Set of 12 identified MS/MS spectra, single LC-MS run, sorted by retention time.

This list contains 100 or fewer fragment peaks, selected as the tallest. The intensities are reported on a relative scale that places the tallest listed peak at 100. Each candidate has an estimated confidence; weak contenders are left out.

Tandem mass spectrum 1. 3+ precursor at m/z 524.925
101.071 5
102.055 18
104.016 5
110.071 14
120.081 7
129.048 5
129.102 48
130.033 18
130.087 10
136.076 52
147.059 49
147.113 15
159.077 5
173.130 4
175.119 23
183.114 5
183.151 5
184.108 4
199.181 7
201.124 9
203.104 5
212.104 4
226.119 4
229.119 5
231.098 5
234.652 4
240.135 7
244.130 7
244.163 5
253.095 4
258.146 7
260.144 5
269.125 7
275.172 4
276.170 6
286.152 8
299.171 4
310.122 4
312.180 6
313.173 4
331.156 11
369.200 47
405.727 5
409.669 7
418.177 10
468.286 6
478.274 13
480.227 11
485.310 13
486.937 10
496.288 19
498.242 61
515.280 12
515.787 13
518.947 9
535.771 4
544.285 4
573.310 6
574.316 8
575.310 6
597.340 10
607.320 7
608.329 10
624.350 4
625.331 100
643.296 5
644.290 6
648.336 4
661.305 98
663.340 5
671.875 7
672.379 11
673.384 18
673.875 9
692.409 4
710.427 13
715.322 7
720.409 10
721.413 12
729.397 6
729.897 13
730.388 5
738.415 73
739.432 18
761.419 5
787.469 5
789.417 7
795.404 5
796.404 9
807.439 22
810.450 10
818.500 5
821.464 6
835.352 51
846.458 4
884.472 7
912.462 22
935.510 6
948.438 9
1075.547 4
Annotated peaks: a1 = 102.055 | imm(H) = 110.071 | imm(Y) = 136.076 | y1 = 175.119 | b4-NH3++ = 240.135 | b2-NH3 = 269.125 | b2 = 286.152 | y2 = 312.180 | y5++ = 331.156 | y3 = 369.200 | y6-NH3++ = 409.669 | y6++ = 418.177 | b4-H2O = 478.274 | y4-H2O = 480.227 | b4 = 496.288 | y4 = 498.242 | a5 = 597.340 | b5-H2O = 607.320 | b5 = 625.331 | y5-H2O = 643.296 | y5 = 661.305 | b6-H2O = 720.409 | b6 = 738.415 | y6 = 835.352 | a7 = 884.472 | b7 = 912.462 | y7 = 948.438
Ranking:
* ERPLELC[+71.0371]YEGHR (prob. 90%)
Source protein: RagB/SusD domain-containing protein (Celly_2490, F0RI26)
Location: 484-495

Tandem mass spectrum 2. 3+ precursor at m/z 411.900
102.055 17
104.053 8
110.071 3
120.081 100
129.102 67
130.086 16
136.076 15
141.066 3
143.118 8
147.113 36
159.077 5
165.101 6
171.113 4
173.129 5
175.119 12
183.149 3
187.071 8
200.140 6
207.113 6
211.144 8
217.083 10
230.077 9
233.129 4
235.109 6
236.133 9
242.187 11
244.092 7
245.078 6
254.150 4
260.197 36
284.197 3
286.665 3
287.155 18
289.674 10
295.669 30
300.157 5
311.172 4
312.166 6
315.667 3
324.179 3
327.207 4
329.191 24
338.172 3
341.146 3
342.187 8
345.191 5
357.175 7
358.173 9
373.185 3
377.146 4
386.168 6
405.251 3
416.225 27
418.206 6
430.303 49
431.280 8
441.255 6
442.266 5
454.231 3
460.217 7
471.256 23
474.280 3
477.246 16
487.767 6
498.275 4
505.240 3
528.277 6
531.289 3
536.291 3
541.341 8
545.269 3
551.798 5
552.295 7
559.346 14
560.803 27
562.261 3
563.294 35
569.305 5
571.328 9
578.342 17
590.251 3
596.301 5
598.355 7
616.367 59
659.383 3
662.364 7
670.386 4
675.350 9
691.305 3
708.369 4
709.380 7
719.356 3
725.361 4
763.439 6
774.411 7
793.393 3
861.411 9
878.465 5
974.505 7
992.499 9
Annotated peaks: imm(M) = 104.053 | imm(F) = 120.081 | y3++ = 165.101 | y1 = 175.119 | y3-NH3 = 312.166 | b3 = 327.207 | y3 = 329.191 | internal-PLM = 342.187 | y4 = 416.225 | internal-PLMV = 441.255 | y5 = 563.294 | b5 = 571.328 | y6 = 662.364 | b6 = 670.386 | internal-PLMVFS = 675.350 | y7 = 793.393
Ranking:
* TKPLMVFSPGR picked at isotope +1 (prob. 99%)
Cleavages seen: 7 of 10
Source protein: Galactokinase (Celly_2359, F0RGX3)
Location: 19-29
Residues whose order the peaks leave open: T1-P3, P9-G10

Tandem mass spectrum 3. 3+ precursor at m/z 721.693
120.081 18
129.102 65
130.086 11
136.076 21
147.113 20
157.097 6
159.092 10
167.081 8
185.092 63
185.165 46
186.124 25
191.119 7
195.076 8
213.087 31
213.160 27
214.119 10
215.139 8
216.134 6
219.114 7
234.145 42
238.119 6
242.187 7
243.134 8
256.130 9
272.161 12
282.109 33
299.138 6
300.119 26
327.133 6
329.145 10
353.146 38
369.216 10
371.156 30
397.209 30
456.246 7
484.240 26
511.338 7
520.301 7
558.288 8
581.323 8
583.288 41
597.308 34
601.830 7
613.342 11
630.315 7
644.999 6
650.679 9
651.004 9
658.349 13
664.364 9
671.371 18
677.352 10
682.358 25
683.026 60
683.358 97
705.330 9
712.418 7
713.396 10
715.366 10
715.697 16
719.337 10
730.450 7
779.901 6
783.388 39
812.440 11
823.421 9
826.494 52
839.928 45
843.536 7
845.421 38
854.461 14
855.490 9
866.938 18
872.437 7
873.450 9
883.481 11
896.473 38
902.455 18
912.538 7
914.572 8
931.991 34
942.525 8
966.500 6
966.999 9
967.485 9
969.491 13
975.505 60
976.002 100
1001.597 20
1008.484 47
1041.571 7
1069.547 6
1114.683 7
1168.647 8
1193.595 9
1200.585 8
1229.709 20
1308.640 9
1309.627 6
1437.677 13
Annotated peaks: y1-H2O = 129.102 | y1-NH3 = 130.086 | imm(Y) = 136.076 | y1 = 147.113 | imm(W) = 159.092 | a2 = 185.092 | internal-GK = 186.124 | b2-H2O = 195.076 | b2 = 213.087 | y2-H2O = 216.134 | y2 = 234.145 | internal-PSA-H2O = 238.119 | internal-IK = 242.187 | internal-PSA = 256.130 | internal-SAI = 272.161 | b3-H2O = 282.109 | internal-YY-CO = 299.138 | b3 = 300.119 | internal-YY = 327.133 | b4-H2O = 353.146 | internal-PSAI = 369.216 | b4 = 371.156 | y3 = 397.209 | a5 = 456.246 | b5 = 484.240 | y4 = 583.288 | y9++ = 597.308 | y5 = 682.358 | y17+++ = 683.026 | y17+++ isotope = 683.358 | parent-H2O+++ = 715.366 | parent-NH3+++ = 715.697 | y11++ = 719.337 | y12++ = 783.388 | y13++ = 839.928 | y6 = 845.421 | b8 = 854.461 | y14++ = 896.473 | y15++ = 931.991 | y16-H2O++ = 966.500 | y16-NH3++ = 966.999 | b9 = 969.491 | y16++ = 975.505 | y16++ isotope = 976.002 | y7 = 1008.484 | y9 = 1193.595 | y10 = 1308.640 | y11 = 1437.677
Ranking:
* DPSAIIKEDGKYYVWYSK picked at isotope +1 (prob. 90%)
Cleavages seen: 16 of 17
Source protein: Glycosyl hydrolase family 32 domain protein (Celly_0406, F0RIB5)
Location: 97-114
Residues whose order the peaks leave open: G10-K11

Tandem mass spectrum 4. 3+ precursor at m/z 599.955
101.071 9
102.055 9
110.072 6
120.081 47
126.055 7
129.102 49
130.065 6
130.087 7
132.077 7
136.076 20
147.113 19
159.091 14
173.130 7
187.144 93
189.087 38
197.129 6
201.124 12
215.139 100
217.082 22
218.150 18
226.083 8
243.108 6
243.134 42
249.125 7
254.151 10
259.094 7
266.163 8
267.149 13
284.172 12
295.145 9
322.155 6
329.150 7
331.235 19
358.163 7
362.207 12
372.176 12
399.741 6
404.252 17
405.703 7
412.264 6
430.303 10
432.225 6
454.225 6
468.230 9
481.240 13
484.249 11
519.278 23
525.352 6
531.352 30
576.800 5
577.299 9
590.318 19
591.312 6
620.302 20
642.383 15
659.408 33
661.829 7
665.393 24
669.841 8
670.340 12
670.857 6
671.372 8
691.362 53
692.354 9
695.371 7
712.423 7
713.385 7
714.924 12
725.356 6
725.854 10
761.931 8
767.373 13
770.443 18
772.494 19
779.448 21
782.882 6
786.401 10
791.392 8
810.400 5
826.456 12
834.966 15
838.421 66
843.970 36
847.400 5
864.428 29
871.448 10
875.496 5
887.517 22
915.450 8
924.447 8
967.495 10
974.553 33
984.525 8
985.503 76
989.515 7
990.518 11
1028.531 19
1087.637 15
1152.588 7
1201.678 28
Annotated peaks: imm(Q) = 101.071 | imm(E) = 102.055 | imm(H) = 110.072 | y1-H2O = 129.102 | y1-NH3 = 130.087 | imm(Y) = 136.076 | y1 = 147.113 | imm(W) = 159.091 | a2 = 189.087 | b2 = 217.082 | y2-H2O = 266.163 | y2-NH3 = 267.149 | y2 = 284.172 | y3 = 412.264 | y4 = 525.352 | y8++ = 576.800 | y8++ isotope = 577.299 | y9++ = 669.841 | y9++ isotope = 670.340 | y10-NH3++ = 725.356 | y10-NH3++ isotope = 725.854 | y7 = 989.515 | y7 isotope = 990.518 | y8 = 1152.588
Ranking:
* SENQWYDYWLKHK picked at isotope +1 (prob. 90%)
Cleavages seen: 8 of 12
Source protein: Valine--tRNA ligase (valS, F0RAM1)
Location: 12-24
Residues whose order the peaks leave open: S1-E2, N3-Q4, D7-W9

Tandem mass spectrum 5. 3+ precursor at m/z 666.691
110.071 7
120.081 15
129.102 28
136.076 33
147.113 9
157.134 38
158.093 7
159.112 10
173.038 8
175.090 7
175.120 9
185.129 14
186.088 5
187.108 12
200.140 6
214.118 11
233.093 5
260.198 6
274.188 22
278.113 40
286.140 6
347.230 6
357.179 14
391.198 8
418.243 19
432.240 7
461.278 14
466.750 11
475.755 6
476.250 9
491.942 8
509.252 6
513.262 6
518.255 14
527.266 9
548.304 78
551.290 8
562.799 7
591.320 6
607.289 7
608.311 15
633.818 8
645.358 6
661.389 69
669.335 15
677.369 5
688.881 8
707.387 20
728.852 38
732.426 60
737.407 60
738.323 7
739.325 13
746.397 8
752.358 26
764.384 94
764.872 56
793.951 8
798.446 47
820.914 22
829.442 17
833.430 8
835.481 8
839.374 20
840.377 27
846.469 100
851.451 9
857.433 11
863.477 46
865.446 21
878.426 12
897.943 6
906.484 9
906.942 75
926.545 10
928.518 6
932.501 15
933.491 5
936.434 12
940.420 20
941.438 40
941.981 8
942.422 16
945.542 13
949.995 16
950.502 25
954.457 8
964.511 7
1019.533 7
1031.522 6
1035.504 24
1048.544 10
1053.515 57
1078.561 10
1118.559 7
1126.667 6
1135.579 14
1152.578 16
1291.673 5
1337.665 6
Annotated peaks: imm(H) = 110.071 | y1-H2O = 129.102 | y1 = 147.113 | internal-AL-CO = 157.134 | internal-NA-CO = 158.093 | a2 = 159.112 | internal-AL = 185.129 | internal-NA = 186.088 | b2 = 187.108 | internal-VN = 214.118 | y2 = 260.198 | y3 = 347.230 | b10++ = 432.240 | y4 = 461.278 | b11-H2O++ = 466.750 | b11++ = 475.755 | b12-H2O++ = 518.255 | b12++ = 527.266 | y5 = 548.304 | b6 = 551.290 | b7 = 608.311 | b14++ = 633.818 | y6 = 661.389 | b15++ = 669.335 | b8 = 707.387 | y7 = 732.426 | b9-H2O = 746.397 | y8-NH3 = 829.442 | a10 = 835.481 | y8 = 846.469 | b10 = 863.477 | y19++ = 906.484 | y9-NH3 = 928.518 | b11-H2O = 932.501 | y9 = 945.542 | y20++ = 949.995 | b11 = 950.502 | y10-NH3 = 1031.522 | b12-H2O = 1035.504 | y10 = 1048.544 | b12 = 1053.515 | y11-NH3 = 1118.559 | y11 = 1135.579 | b13 = 1152.578 | y13 = 1291.673 | b15 = 1337.665
Ranking:
* VSGGLHGVGVSCVNALSNSLK (prob. 90%)
Source protein: DNA gyrase subunit B (gyrB, F0RGC0)
Location: 115-135

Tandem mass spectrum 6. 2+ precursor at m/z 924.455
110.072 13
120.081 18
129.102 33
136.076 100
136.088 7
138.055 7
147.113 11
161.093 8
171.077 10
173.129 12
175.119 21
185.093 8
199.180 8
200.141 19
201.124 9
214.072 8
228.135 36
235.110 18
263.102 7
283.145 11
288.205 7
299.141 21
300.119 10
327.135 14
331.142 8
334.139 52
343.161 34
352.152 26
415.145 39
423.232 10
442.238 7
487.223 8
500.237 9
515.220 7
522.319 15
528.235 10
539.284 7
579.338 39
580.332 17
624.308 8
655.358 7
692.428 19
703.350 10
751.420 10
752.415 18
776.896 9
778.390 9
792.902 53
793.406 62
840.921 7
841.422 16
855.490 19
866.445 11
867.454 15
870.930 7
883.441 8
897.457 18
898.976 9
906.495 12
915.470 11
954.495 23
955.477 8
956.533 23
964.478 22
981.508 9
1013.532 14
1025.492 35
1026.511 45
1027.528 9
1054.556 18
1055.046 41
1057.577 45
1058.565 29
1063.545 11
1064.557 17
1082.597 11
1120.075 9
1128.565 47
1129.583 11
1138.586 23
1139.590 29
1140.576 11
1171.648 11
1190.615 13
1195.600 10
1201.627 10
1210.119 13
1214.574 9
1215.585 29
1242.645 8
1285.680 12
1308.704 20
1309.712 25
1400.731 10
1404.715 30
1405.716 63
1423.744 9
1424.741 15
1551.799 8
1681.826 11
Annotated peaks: imm(H) = 110.072 | imm(F) = 120.081 | imm(Y) = 136.076 | y1 = 175.119 | a2 = 235.110 | b2 = 263.102 | y2 = 288.205 | internal-PSD = 300.119 | internal-PSDD = 415.145 | y4 = 522.319 | internal-PSDDI = 528.235 | y5 = 579.338 | y6 = 692.428 | y14++ = 792.902 | y14++ isotope = 793.406 | y7 = 855.490 | y15++ = 866.445 | y8 = 956.533 | y9 = 1057.577 | y11 = 1285.680 | y12 = 1400.731
Ranking:
* DFPSDDITTYLGPHLR picked at isotope +1 (prob. 99%)
Cleavages seen: 12 of 15
Source protein: Deoxyribodipyrimidine photo-lyase (Celly_0463, F0R9H6)
Location: 215-230
Residues whose order the peaks leave open: P3-S4, D6-I7, P13-H14

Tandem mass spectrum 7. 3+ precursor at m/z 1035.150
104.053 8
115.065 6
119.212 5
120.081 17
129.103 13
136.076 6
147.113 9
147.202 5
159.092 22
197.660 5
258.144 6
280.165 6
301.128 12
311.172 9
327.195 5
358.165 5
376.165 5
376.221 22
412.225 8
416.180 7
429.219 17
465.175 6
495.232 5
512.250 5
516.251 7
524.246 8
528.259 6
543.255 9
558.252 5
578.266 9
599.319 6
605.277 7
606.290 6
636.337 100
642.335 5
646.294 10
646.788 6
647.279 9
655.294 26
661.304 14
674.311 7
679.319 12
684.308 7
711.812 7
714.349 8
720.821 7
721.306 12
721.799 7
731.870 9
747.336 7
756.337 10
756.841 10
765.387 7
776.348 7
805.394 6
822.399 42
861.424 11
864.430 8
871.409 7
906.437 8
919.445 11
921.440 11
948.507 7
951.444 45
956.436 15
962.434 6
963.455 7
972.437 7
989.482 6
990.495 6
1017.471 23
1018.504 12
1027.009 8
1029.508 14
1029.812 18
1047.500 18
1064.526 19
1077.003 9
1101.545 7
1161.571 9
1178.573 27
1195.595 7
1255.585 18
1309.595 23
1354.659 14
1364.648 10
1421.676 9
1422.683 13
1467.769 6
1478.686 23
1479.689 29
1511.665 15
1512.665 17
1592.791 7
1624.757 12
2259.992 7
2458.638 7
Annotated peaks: imm(M) = 104.053 | imm(F) = 120.081 | y1-H2O = 129.103 | imm(Y) = 136.076 | y1 = 147.113 | imm(W) = 159.092 | y2-NH3 = 258.144 | internal-WN = 301.128 | y3 = 376.221 | b10++ = 524.246 | internal-WNIE = 543.255 | b6 = 599.319 | y5 = 636.337 | b12-H2O++ = 646.294 | b12-NH3++ = 646.788 | b12++ = 655.294 | y11-NH3++ = 674.311 | b13-H2O++ = 711.812 | b7 = 714.349 | b13++ = 720.821 | b14-H2O++ = 747.336 | b14++ = 756.337 | b14++ isotope = 756.841 | y6 = 765.387 | y7 = 822.399 | b8 = 861.424 | y8 = 951.444 | b10 = 1047.500 | y9 = 1064.526 | y10 = 1178.573 | b12 = 1309.595 | y11 = 1364.648 | y12 = 1421.676 | y12 isotope = 1422.683 | y13 = 1478.686 | y13 isotope = 1479.689 | b14 = 1511.665 | b14 isotope = 1512.665 | b15 = 1624.757
Ranking:
* GANTVRDFGEFDMALGGWNIEGEPYTQK picked at isotope +1 (prob. 99%)
Cleavages seen: 18 of 27
Source protein: Fumarate reductase/succinate dehydrogenase flavoprotein domain protein (Celly_2588, F0RIR1)
Location: 65-92
Residues whose order the peaks leave open: G1-R6, G9-E10, F11-D12, P24-Y25, T26-Q27

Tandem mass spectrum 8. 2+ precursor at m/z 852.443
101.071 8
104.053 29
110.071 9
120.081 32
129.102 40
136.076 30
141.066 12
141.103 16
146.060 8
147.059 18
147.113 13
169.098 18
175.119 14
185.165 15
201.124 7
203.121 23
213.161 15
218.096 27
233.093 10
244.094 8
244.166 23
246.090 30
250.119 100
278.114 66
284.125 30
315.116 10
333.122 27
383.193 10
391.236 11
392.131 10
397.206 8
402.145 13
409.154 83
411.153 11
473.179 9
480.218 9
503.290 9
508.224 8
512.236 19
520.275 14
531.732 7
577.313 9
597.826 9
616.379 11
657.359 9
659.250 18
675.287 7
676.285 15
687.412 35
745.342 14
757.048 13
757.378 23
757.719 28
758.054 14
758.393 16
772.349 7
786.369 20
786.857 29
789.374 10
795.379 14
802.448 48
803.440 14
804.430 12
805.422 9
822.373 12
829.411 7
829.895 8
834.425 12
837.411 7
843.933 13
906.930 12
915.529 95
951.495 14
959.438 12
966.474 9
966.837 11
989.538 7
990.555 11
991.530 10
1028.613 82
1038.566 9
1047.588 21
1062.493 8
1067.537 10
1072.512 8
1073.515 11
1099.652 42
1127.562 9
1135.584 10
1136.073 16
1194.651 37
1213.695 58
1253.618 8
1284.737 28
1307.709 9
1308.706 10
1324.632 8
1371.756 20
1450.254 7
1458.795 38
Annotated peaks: a1 = 147.059 | y1 = 175.119 | a2 = 218.096 | b2 = 246.090 | b3-H2O = 315.116 | b3 = 333.122 | b4-H2O = 402.145 | b5-H2O = 473.179 | y4 = 503.290 | y5 = 616.379 | b7-NH3 = 659.250 | b7 = 676.285 | y6 = 687.412 | y7 = 802.448 | parent-NH3++ = 843.933 | y8 = 915.529 | y9 = 1028.613 | y10 = 1099.652 | y11 = 1213.695 | y12 = 1284.737 | y13 = 1371.756 | y14 = 1458.795
Ranking:
* C[+71.0371]ASSANAIIDALNTIR (prob. 90%)
Source protein: 3-oxoacyl-[acyl-carrier-protein] synthase 2 (Celly_1253, F0RGQ2)
Location: 165-180

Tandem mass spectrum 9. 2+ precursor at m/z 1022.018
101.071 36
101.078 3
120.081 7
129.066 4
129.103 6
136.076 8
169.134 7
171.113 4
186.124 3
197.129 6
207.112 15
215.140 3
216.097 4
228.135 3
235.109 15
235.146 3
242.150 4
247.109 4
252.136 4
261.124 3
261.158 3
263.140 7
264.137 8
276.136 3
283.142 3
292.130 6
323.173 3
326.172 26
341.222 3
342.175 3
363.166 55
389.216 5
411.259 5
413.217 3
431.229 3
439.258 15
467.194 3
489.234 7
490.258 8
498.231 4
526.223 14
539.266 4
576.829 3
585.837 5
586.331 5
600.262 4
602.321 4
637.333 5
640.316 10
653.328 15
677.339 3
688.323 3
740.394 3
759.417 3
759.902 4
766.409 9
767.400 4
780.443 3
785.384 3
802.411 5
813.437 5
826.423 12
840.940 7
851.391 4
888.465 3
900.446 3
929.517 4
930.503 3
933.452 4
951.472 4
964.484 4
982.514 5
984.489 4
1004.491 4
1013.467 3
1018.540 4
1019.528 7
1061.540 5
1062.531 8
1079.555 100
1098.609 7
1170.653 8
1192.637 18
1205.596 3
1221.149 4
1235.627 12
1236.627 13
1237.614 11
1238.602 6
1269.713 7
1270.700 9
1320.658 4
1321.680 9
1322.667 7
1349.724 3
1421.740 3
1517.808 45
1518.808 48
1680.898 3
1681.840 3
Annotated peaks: imm(Q) = 101.071 | imm(F) = 120.081 | y1-H2O = 129.103 | imm(Y) = 136.076 | internal-PV-CO = 169.134 | internal-PV = 197.129 | a2 = 207.112 | internal-TN = 216.097 | b2 = 235.109 | y2-NH3 = 261.124 | internal-QY-CO = 264.137 | internal-FQ = 276.136 | internal-QY = 292.130 | internal-PVE = 326.172 | b3 = 363.166 | internal-PVEI = 439.258 | internal-YPVE = 489.234 | b4 = 526.223 | y4 = 539.266 | y5 = 640.316 | y14++ = 759.417 | y7 = 826.423 | y15++ = 840.940 | b7 = 851.391 | b8 = 964.484 | y9 = 982.514 | b9 = 1061.540 | y10-NH3 = 1062.531 | y10 = 1079.555 | y11 = 1192.637 | y12 = 1321.680 | y14 = 1517.808 | y14 isotope = 1518.808 | y15 = 1680.898
Ranking:
* SFQYPVEIPGVSVTNFMK (prob. 99%)
Cleavages seen: 10 of 17
Source protein: FeS assembly ATPase SufC (Celly_1514, F0R9K6)
Location: 83-100
Peptide ends: one end was not made by the enzyme
Residues whose order the peaks leave open: S1-F2, P5-V6, G10-V11, S12-V13, N15-K18

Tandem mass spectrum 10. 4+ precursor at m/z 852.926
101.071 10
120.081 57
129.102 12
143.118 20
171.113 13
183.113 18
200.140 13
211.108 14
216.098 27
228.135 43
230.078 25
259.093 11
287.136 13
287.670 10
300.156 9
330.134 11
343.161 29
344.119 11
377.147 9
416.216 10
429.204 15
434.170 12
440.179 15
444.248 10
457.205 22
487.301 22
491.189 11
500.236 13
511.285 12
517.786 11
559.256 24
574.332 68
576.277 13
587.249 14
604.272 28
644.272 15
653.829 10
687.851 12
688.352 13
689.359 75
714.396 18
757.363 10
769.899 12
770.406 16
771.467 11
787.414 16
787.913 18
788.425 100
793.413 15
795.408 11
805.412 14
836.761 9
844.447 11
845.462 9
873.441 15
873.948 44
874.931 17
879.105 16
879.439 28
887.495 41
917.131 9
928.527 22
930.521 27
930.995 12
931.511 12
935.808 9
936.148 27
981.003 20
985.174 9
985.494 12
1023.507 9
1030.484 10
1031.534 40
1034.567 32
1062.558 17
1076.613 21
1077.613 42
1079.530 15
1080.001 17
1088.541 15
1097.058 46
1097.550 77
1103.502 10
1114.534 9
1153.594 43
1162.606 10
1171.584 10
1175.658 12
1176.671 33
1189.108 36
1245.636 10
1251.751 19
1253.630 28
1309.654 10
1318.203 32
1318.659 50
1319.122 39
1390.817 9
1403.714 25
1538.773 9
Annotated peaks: imm(Q) = 101.071 | imm(F) = 120.081 | y1-H2O = 129.102 | internal-GI-CO = 143.118 | internal-GI = 171.113 | a2 = 200.140 | b2-NH3 = 211.108 | b2 = 228.135 | internal-ND = 230.078 | internal-EE = 259.093 | y5++ = 287.670 | internal-GIE = 300.156 | b3 = 343.161 | internal-NDN = 344.119 | internal-DNF = 377.147 | internal-DNFG = 434.170 | b4-NH3 = 440.179 | y8++ = 444.248 | b4 = 457.205 | y4 = 487.301 | internal-NDNF = 491.189 | y9++ = 517.786 | y5 = 574.332 | a5 = 576.277 | b5-NH3 = 587.249 | b5 = 604.272 | b6-NH3 = 644.272 | y6 = 689.359 | b7-NH3 = 757.363 | y14++ = 769.899 | y7-H2O = 770.406 | y7 = 788.425 | y15++ = 805.412 | y16++ = 873.948 | y24+++ = 879.105 | y24+++ isotope = 879.439 | y8 = 887.495 | y26+++ = 935.808 | y26+++ isotope = 936.148 | y18++ = 981.003 | y19++ = 1031.534 | y9 = 1034.567 | y20-NH3++ = 1088.541 | y20++ = 1097.058 | y20++ isotope = 1097.550 | b10 = 1103.502 | y21++ = 1153.594 | y10 = 1162.606 | y22++ = 1189.108 | y23++ = 1253.630 | y24-NH3++ = 1309.654 | y14 = 1538.773
Ranking:
* LNDNFGIEEALMTTIHASTSTQFVVDSPSRK (prob. 99%)
Cleavages seen: 21 of 30
Source protein: Glyceraldehyde-3-phosphate dehydrogenase (Celly_2598, F0R9S0)
Location: 163-193
Peptide ends: one end was not made by the enzyme
Residues whose order the peaks leave open: L1-N2, G6-I7, T14-I15, S18-T21, P28-K31

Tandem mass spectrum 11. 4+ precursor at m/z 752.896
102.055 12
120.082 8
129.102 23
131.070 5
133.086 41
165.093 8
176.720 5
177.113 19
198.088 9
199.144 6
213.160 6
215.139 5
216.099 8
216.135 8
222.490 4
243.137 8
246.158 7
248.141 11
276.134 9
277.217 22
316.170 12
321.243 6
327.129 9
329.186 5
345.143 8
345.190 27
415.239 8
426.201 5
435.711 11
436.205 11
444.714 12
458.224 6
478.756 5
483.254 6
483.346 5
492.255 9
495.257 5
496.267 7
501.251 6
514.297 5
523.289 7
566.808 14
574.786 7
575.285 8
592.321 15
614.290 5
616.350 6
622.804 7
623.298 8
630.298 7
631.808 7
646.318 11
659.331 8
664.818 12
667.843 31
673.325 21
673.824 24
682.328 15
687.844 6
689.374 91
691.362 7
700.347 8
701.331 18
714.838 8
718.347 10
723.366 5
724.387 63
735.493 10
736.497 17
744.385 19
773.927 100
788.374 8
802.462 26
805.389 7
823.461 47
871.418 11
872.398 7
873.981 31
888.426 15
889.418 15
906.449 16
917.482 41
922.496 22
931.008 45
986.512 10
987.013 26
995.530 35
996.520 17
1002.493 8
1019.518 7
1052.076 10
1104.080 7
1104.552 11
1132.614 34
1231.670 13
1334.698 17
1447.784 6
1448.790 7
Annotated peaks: imm(E) = 102.055 | imm(F) = 120.082 | internal-NT-H2O = 198.088 | internal-VV = 199.144 | internal-VL = 213.160 | internal-TL = 215.139 | internal-NT = 216.099 | internal-SK = 216.135 | internal-LE = 243.137 | y2 = 246.158 | a2 = 248.141 | b2 = 276.134 | internal-VLC = 316.170 | internal-ENT-H2O = 327.129 | internal-ENT = 345.143 | y6++ = 345.190 | internal-VVLC = 415.239 | b8-H2O++ = 444.714 | internal-TLEN = 458.224 | y13+++ = 483.254 | b4-NH3 = 501.251 | y9-H2O++ = 514.297 | y9++ = 523.289 | y10++ = 566.808 | b10++ = 574.786 | y5-NH3 = 575.285 | y5 = 592.321 | y11++ = 616.350 | b11-H2O++ = 622.804 | b11-NH3++ = 623.298 | b5-NH3 = 630.298 | b11++ = 631.808 | y12-NH3++ = 659.331 | y12++ = 667.843 | b12-H2O++ = 673.325 | b12-NH3++ = 673.824 | b12++ = 682.328 | y6 = 689.374 | b6-H2O = 700.347 | b6-NH3 = 701.331 | b6 = 718.347 | y13++ = 724.387 | y14++ = 773.927 | y7 = 802.462 | b7 = 805.389 | y15++ = 823.461 | y16++ = 873.981 | b8-H2O = 888.426 | b8-NH3 = 889.418 | b8 = 906.449 | y8 = 917.482 | y17-NH3++ = 922.496 | y17++ = 931.008 | y18-H2O++ = 986.512 | y18-NH3++ = 987.013 | y18++ = 995.530 | b9-NH3 = 1002.493 | b9 = 1019.518 | y19++ = 1052.076 | y10 = 1132.614 | y11 = 1231.670 | y12 = 1334.698 | y13 = 1447.784 | y13 isotope = 1448.790
Ranking:
* QFNKEASTLENTVVLCVSKDLPFAQAR (prob. 90%)
Source protein: Thiol peroxidase (tpx, F0RDA7)
Location: 66-92

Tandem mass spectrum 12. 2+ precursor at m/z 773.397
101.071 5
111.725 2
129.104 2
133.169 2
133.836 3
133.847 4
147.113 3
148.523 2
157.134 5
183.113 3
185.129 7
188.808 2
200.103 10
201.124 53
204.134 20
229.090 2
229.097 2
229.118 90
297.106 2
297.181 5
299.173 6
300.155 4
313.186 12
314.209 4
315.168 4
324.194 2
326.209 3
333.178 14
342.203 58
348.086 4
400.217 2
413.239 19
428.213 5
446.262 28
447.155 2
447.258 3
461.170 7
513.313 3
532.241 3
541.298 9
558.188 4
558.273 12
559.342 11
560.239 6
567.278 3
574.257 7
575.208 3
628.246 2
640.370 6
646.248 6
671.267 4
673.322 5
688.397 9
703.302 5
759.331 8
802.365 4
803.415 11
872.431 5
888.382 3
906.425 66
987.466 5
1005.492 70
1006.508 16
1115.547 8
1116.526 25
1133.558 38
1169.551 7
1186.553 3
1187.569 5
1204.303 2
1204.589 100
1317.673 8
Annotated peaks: imm(Q) = 101.071 | y1-H2O = 129.104 | y1 = 147.113 | internal-IA-CO = 157.134 | internal-IA = 185.129 | internal-AQ = 200.103 | a2 = 201.124 | y2 = 204.134 | b2 = 229.118 | internal-AQV = 299.173 | internal-LEG = 300.155 | internal-IAQ = 313.186 | a3 = 314.209 | y3-H2O = 315.168 | b3-H2O = 324.194 | y3 = 333.178 | b3 = 342.203 | internal-CDE = 348.086 | b4 = 413.239 | y4 = 446.262 | internal-VCDE = 447.155 | internal-CDEI = 461.170 | b5 = 541.298 | y10-H2O++ = 558.273 | y5 = 559.342 | y10++ = 567.278 | b6 = 640.370 | y7 = 803.415 | y8 = 906.425 | y9 = 1005.492 | y10-H2O = 1115.547 | y10-NH3 = 1116.526 | y10 = 1133.558 | y11-NH3 = 1187.569 | y11 = 1204.589 | y12 = 1317.673
Ranking:
* DLIAQVCDEILEGK (prob. 90%)
Source protein: Fumarate hydratase class II (fumC, F0RAG1)
Location: 71-84

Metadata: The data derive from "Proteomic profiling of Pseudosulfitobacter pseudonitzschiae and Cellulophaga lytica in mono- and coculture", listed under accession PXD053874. The study's record names Cellulophaga lytica and Pseudosulfitobacter pseudonitzschiae. Protease: trypsin. Acquired on Orbitrap Exploris 480 with HCD.